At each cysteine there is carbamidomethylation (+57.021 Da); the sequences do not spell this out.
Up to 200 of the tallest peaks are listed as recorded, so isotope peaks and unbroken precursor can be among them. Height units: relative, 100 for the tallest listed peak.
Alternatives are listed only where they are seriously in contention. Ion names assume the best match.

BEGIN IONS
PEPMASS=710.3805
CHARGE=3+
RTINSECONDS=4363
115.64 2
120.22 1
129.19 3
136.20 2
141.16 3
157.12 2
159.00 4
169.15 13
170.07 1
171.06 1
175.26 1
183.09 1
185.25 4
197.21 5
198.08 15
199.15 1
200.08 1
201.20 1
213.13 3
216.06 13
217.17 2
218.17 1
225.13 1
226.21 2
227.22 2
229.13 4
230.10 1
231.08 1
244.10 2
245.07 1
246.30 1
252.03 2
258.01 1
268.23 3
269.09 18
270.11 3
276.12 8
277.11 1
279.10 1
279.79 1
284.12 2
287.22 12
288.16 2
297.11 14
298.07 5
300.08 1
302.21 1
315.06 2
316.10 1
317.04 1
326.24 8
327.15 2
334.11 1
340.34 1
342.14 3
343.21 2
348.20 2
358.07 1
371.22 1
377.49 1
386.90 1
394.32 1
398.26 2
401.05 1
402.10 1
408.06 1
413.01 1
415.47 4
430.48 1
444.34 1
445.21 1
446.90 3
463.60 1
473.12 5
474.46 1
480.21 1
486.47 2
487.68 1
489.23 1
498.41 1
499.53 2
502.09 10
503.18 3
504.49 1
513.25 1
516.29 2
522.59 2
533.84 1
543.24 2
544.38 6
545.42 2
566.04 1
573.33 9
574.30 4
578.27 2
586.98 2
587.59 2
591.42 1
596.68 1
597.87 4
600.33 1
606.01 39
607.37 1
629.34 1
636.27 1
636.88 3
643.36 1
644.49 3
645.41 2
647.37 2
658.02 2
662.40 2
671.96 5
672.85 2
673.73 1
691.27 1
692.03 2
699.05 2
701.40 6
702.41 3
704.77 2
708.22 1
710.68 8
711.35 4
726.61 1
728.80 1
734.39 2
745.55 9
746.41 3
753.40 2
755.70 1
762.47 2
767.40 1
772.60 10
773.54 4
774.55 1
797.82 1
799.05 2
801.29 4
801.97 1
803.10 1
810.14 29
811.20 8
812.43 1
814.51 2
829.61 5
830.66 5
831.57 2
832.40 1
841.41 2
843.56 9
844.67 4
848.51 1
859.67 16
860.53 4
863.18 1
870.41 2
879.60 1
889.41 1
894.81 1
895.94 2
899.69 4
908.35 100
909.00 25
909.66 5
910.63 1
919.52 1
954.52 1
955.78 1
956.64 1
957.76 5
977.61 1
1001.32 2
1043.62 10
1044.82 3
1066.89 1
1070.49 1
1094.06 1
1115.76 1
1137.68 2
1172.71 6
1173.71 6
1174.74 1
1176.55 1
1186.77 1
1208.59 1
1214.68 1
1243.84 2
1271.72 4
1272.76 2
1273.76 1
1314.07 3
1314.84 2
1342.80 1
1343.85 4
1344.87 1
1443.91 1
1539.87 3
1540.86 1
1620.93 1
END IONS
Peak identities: 908.35 y17²⁺ | 606.01 y17³⁺ | 810.14 y15²⁺ | 859.67 y16²⁺ | 198.08 b3-H2O | 297.11 b4-H2O | 216.06 b3 | 287.22 y5²⁺ or a4 | 502.09 y4 | 772.60 y7 | 1043.62 y10 | 573.33 y5 | 745.55 y14²⁺ | 843.56 y8 | 276.12 y2 | 701.40 y6 | 1172.71 y11 | 671.96 y13²⁺ | 574.30 y5 iso1 | 844.67 y8 iso1 | 773.54 y7 iso1 | 1271.72 y12 | 1539.87 b16-NH3 | 702.41 y6 iso1 | 503.18 y4 iso1 | 1044.82 y10 iso1 | 129.19 b2 | 315.06 b4 | 1272.76 y12 iso1 | 1540.86 b16-NH3 iso1
Assignment: AGSVPVEFAVESLAAKAPETR (high, 99%)
Molecular formula: C94H153N25O31
Monoisotopic mass: 2128.1164 Da
Precursor mass error: +1.5 ppm
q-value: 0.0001
Precursor neutral mass: 2128.120 Da
Stretches of unproven order: A1-G2, S12-L13, P18-E19, T20-R21

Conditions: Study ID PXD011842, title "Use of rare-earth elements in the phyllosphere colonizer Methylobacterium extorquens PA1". The biological material was derived from Methylorubrum extorquens PA1. Recorded for this sample: strain: PA1; material: bacterial cells; setting: in planta (Arabidopsis thaliana phyllosphere). The protease here was trypsin. These are HCD spectra acquired on Orbitrap Fusion. Fragments were measured at unit resolution, so match them within 0.5 m/z.